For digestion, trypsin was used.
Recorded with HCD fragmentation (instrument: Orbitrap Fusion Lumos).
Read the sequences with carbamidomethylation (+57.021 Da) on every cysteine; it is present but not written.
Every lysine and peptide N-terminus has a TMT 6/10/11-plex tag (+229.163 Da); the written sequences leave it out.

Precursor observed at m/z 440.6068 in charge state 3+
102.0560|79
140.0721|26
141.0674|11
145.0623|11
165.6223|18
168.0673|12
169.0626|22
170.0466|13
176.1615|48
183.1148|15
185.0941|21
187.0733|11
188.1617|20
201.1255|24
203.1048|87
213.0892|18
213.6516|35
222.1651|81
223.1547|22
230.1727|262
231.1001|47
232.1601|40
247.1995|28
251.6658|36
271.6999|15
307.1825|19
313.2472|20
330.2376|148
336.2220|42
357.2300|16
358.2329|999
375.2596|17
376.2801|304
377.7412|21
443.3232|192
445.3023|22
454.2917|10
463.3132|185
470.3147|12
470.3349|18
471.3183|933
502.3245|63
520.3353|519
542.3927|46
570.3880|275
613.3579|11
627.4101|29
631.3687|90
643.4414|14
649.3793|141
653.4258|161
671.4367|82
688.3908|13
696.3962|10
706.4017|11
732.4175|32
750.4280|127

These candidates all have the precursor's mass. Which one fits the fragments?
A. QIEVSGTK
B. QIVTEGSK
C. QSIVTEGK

Answer: B
The matched b and y ions number 3 for A, 10 for B and 2 for C.

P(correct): 0.99
Assigned peaks: y1 at 376.2801, y2 at 463.3132, y2++ at 232.1601, y3 at 520.3353, y4 at 649.3793, y5 at 750.4280, b1 at 358.2329, b2 at 471.3183, b3 at 570.3880, b4 at 671.4367, y2-H2O at 445.3023, y2-H2O++ at 223.1547, y3-H2O at 502.3245, y3-H2O++ at 251.6658, y4-H2O at 631.3687, y5-H2O at 732.4175, b2-NH3 at 454.2917, b4-H2O at 653.4258, a1 at 330.2376, a2 at 443.3232, a3 at 542.3927, a4 at 643.4414, int GS at 145.0623, int EG-H2O at 169.0626, int VT-H2O at 183.1148, int EG at 187.0733, int VT at 201.1255, int TE-CO at 203.1048, int TE-H2O at 213.0892, int TE at 231.1001, immonium E at 102.0560, intact tag at 230.1727